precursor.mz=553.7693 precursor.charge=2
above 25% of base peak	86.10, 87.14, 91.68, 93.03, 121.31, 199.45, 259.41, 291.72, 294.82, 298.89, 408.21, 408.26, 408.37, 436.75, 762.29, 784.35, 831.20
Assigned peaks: no assignments
Possible peptides: no reliable match
Observed mass: 1105.524 Da

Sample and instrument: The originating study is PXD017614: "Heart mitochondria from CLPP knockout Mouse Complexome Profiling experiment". Biological source: Mus musculus. Sample details: material: heart mitochondria; extract: digitonin, BN-PAGE gel slices. Proteolytic enzyme: trypsin. Instrument | Q Exactive. Fragments with a clear isotope pattern were recalculated as singly charged ions.